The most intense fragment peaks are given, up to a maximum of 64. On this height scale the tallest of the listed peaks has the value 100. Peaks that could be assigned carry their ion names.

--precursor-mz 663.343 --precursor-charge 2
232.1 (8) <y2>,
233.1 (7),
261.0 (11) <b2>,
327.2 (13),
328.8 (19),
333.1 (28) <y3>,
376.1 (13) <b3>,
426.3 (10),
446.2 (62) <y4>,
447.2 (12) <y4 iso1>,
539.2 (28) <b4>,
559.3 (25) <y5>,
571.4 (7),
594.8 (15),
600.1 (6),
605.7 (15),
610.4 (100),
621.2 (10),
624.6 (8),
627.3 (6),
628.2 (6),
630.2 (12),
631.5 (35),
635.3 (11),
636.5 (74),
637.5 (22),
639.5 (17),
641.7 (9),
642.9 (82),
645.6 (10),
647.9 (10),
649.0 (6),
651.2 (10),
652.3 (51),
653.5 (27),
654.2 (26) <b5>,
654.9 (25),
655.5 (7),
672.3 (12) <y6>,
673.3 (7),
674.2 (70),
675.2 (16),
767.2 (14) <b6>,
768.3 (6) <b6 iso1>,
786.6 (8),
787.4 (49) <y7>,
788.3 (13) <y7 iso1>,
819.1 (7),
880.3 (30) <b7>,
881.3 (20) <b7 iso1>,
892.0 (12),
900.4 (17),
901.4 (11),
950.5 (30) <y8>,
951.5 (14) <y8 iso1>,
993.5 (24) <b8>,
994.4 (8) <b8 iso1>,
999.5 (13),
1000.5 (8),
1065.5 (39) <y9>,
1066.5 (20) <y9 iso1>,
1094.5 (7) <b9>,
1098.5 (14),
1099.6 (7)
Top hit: M(+15.99)LDYDLIITGR - 0.99
Modifications: oxidation on M1; Elemental formula: C58H96N14O19S; Monoisotopic mass: 1324.6697 Da; Bond coverage: 8 of 10; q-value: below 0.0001; Measured neutral mass: 1324.671 Da; Order not fixed by the main ion series: M1-L2, G10-R11

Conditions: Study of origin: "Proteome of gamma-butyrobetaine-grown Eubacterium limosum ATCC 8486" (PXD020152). Sample from Eubacterium limosum. Conditions of this sample: strain: ATCC 8486; genome: CP019962.1; material: cells; treatment: gamma-butyrobetaine as growth substrate; dose: 50 mM; medium: defined anaerobic low salt medium. Digest: trypsin. The peptides were measured on Orbitrap Fusion. Fragment masses are of low resolution, good to about 0.5 m/z.